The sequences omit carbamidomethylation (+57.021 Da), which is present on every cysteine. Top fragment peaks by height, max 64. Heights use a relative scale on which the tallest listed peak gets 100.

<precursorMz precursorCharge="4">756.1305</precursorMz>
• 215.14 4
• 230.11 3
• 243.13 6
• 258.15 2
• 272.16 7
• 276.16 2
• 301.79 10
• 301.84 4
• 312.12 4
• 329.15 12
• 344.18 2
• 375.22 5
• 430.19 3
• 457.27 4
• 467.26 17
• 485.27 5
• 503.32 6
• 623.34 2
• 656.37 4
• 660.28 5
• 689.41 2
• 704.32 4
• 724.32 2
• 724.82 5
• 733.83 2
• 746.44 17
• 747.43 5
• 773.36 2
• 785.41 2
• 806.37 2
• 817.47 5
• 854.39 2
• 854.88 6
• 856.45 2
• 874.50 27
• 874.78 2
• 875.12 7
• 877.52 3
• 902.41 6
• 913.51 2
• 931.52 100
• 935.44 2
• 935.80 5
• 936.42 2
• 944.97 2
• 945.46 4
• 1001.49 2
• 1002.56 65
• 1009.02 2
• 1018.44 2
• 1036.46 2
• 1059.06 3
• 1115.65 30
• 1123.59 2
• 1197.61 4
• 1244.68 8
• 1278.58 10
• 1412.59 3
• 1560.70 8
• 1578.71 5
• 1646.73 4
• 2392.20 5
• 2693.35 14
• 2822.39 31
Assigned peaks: 276.16 (y2); 375.22 (y3); 503.32 (y4); 689.41 (y6); 746.44 (y7); 817.47 (y8); 874.50 (y9); 931.52 (y10); 1002.56 (y11); 1115.65 (y12); 1244.68 (y13); 944.97 (y19^2); 1009.02 (y20^2); 874.78 (y26^3); 2693.35 (y27); 2822.39 (y28); 329.15 (b3); 258.15 (y2-H2O); 913.51 (y10-H2O); 312.12 (b3-NH3); 1646.73 (b16-H2O); 1001.49 (b19-H2O^2); 230.11 (int TQ); 243.13 (int LE); 344.18 (int ETL)
Possible peptides:
  AQEATQGGYVKGDEETLELAGGAGSVKVEK	99%
Modified residues: none | Calculated mass: 3020.4938 Da | Explained intensity: 67% | Backbone bonds with an ion: 16 of 29 | Source protein: Signal recognition particle subunit SRP72 (SMACR_07024, A0A8S9A1F2) | Residues: 633-662

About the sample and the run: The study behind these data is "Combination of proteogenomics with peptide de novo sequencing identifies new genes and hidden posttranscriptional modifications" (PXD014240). Taxonomy: Sordaria macrospora. Sample conditions: strain: R19027 (wild type); genotype: wild type; genome: PRJNA391581; material: mycelium; time: 7 days; medium: BMM liquid medium; method: trypsin digestion, pH 8. Cleaved with trypsin.